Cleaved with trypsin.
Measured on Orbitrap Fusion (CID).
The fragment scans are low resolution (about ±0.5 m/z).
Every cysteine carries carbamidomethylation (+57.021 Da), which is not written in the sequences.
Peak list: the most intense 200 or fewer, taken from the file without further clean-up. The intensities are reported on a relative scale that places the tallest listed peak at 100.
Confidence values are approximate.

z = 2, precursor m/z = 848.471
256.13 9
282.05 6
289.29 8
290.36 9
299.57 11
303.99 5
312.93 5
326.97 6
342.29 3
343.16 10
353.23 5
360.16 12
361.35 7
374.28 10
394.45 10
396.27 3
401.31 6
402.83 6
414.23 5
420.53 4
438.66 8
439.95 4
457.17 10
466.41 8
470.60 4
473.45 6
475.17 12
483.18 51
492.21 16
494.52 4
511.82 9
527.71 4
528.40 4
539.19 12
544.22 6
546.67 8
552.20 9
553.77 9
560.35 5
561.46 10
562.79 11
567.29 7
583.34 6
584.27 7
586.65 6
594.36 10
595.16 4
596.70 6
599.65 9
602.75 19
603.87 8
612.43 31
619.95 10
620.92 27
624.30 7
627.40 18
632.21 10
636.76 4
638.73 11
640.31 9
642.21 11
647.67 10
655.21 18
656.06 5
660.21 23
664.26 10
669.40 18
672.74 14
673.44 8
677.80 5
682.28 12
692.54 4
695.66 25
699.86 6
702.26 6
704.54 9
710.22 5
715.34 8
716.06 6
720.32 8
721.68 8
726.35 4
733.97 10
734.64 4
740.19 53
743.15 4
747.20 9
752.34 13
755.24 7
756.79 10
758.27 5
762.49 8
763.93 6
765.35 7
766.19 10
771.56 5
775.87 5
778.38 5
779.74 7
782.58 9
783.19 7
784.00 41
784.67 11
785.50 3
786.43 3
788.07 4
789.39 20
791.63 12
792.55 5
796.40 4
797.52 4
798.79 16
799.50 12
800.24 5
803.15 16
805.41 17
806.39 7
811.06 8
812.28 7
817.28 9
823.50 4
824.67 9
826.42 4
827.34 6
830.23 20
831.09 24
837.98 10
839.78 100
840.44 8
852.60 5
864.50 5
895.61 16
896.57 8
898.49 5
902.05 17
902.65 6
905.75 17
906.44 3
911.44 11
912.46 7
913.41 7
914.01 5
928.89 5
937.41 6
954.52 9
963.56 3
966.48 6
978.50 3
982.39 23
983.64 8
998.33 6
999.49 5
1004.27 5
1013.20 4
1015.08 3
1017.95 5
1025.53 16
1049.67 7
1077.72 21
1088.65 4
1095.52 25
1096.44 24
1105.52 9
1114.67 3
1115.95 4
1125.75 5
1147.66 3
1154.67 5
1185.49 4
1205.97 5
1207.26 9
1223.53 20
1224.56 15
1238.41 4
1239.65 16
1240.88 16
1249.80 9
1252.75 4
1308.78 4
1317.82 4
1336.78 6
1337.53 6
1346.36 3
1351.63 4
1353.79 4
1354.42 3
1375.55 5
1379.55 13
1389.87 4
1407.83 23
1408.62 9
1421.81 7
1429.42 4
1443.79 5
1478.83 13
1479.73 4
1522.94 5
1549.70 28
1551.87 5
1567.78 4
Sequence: EGRNPQTGAALQIAAAK
Confidence in the match: 75%
Close rivals: EGRNPQTGAAIQIAAAK 20%
These differ only by I and L, which have the same mass.
Observed mass: 1694.927 Da
Peaks accounted for, assuming the first: 343.16 b3; 360.16 y4; 457.17 b4; 583.34 y6-H2O; 584.27 y6-NH3; 612.43 b12++; 664.26 b6-H2O; 682.28 b6; 740.19 b15++; 765.35 b7-H2O; 766.19 b7-NH3; 784.00 y16++; 839.78 parent-H2O++; 911.44 b9; 912.46 b9 isotope; 913.41 y10; 982.39 b10; 1095.52 b11; 1223.53 b12; 1224.56 b12 isotope; 1239.65 y13; 1478.83 b15; 1479.73 b15 isotope; 1549.70 b16